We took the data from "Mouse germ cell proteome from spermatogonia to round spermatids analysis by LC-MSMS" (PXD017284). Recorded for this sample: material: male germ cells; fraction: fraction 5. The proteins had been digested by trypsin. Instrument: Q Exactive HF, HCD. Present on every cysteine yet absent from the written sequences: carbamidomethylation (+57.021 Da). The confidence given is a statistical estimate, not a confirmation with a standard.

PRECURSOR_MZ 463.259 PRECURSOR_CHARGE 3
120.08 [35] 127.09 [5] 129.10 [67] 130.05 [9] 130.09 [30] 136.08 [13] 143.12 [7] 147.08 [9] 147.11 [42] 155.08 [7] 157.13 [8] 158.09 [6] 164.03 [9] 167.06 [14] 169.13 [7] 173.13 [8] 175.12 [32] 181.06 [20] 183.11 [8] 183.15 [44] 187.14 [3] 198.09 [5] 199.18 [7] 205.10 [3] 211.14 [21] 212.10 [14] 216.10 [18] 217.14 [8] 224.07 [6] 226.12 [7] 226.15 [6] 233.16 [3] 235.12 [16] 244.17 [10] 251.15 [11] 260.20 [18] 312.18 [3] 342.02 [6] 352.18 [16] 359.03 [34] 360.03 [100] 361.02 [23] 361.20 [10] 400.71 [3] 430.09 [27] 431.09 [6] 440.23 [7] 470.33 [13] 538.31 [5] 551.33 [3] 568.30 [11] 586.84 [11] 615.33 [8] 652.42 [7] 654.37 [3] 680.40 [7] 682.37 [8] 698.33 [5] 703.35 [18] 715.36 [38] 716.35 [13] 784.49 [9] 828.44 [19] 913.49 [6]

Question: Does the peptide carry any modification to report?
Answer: No.

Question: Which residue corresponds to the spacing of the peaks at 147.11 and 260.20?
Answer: It works out to 113.09, which fits leucine or isoleucine (L/I) (residue mass 113.08).

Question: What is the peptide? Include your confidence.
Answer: SQPGPHSVQPLLK [0.99]

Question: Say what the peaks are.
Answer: 129.10: y1-H2O, 130.09: y1-NH3, 147.11: y1, 187.14: y3++, 198.09: b2-H2O, 216.10: b2, 260.20: y2, 470.33: y4, 538.31: y10++, 586.84: y11++, 784.49: y7

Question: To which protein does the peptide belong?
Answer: Transcription initiation factor TFIID subunit 1 (Taf1, Q80UV9), residues 650 to 662.

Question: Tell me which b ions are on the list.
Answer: b2.

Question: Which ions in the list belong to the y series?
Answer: y1, y2, y3, y4, y7, y10 and y11.

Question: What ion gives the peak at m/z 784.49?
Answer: m/z: 784.49 | Ion: y7 | Description: the last 7 residues (SVQPLLK), charge 1+